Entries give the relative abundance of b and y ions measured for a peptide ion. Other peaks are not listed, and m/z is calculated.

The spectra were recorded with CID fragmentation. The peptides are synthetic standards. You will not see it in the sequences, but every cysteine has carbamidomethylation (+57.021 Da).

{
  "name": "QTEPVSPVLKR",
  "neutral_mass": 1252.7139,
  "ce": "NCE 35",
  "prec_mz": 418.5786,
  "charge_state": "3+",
  "Mz": [175.119, 230.114, 303.214, 306.713, 350.229, 359.156, 399.763, 416.298, 448.290, 512.811, 515.366, 555.277, 563.335, 612.419, 699.451],
  "y": [0.040, 0.027, 0.040, 0.440, 0.787, 0.013, 0.093, 0.053, 1.000, 0.173, 0.040, 0.027, 0.027, 0.213, 0.080],
  "label": ["y_1", "b_2", "y_2", "y_5 2+", "y_6 2+", "b_3", "y_7 2+", "y_3", "y_8 2+", "y_9 2+", "y_4", "b_5", "y_10 2+", "y_5", "y_6"]
}

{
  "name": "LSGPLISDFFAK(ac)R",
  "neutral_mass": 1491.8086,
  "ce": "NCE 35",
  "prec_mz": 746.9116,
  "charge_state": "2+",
  "Mz": [345.224, 355.198, 416.262, 468.282, 563.330, 569.816, 581.366, 618.343, 646.854, 668.398, 690.370, 710.398, 783.425, 825.425, 912.457, 930.493, 1025.542, 1077.562, 1138.625, 1148.599, 1292.700, 1318.704],
  "y": [0.040, 0.020, 0.060, 0.080, 0.210, 0.020, 0.190, 0.130, 0.230, 0.020, 0.050, 0.100, 0.030, 0.130, 1.000, 0.030, 0.180, 0.030, 0.020, 0.020, 0.010, 0.030],
  "label": ["y_2", "b_4", "y_3", "b_5", "y_4", "y_9 2+", "b_6", "y_10 2+", "y_11 2+", "b_7", "y_12 2+", "y_5", "b_8", "y_6", "y_7", "b_9", "y_8", "b_10", "y_9", "b_11", "y_11", "b_12"]
}

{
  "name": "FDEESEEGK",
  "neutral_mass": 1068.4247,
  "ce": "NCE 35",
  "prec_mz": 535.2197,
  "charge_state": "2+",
  "Mz": [204.134, 263.103, 333.177, 392.145, 404.172, 461.685, 462.219, 521.188, 549.251, 608.220, 678.294, 737.262, 807.337, 866.305, 922.364, 923.326],
  "y": [0.090, 0.390, 0.080, 0.180, 0.030, 0.150, 0.190, 0.230, 0.430, 0.040, 0.460, 0.120, 1.000, 0.070, 0.470, 0.310],
  "label": ["y_2", "b_2", "y_3", "b_3", "y_7 2+", "y_8 2+", "y_4", "b_4", "y_5", "b_5", "y_6", "b_6", "y_7", "b_7", "y_8", "b_8"]
}

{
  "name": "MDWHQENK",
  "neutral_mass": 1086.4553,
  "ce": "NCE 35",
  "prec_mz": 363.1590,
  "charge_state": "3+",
  "Mz": [247.075, 259.632, 261.156, 285.610, 328.162, 421.201, 471.182, 478.715, 518.257, 655.316],
  "y": [0.050, 0.010, 0.030, 0.010, 0.030, 0.320, 0.020, 1.000, 0.020, 0.010],
  "label": ["b_2", "y_4 2+", "y_2", "b_4 2+", "y_5 2+", "y_6 2+", "b_7 2+", "y_7 2+", "y_4", "y_5"]
}

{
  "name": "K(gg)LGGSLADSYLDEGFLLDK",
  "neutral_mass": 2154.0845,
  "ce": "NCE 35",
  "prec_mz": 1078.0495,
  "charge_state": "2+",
  "Mz": [356.229, 375.224, 413.251, 470.272, 488.308, 525.279, 557.304, 610.320, 635.376, 667.833, 670.388, 692.398, 732.354, 741.425, 743.359, 760.865, 799.901, 821.440, 834.399, 843.417, 856.452, 871.928, 890.941, 900.439, 936.467, 943.484, 947.483, 956.981, 1004.997, 1049.551, 1106.548, 1212.615, 1219.632, 1299.647, 1334.659, 1414.674, 1463.701, 1485.711, 1520.723, 1598.795, 1667.791, 1685.827, 1742.848, 1780.875, 1799.870, 1893.959, 1912.954],
  "y": [0.190, 0.150, 0.100, 0.100, 0.220, 0.020, 0.130, 0.010, 0.140, 0.020, 0.330, 0.450, 0.010, 0.390, 0.060, 0.010, 0.030, 0.840, 0.070, 0.010, 0.650, 0.020, 0.040, 0.030, 0.570, 0.200, 0.070, 0.040, 0.110, 0.500, 0.200, 0.310, 0.300, 1.000, 0.550, 0.790, 0.260, 0.790, 0.070, 0.250, 0.180, 0.150, 0.170, 0.210, 0.930, 0.160, 0.030],
  "label": ["b_2", "y_3", "b_3", "b_4", "y_4", "y_9 2+", "b_5", "b_11 2+", "y_5", "b_12 2+", "b_6", "y_6", "b_13 2+", "b_7", "y_13 2+", "b_14 2+", "y_14 2+", "y_7", "b_15 2+", "y_15 2+", "b_8", "y_16 2+", "b_16 2+", "y_17 2+", "y_8", "b_9", "b_17 2+", "y_18 2+", "b_18 2+", "y_9", "b_10", "y_10", "b_11", "y_11", "b_12", "y_12", "b_13", "y_13", "b_14", "y_14", "b_15", "y_15", "y_16", "b_16", "y_17", "b_17", "y_18"]
}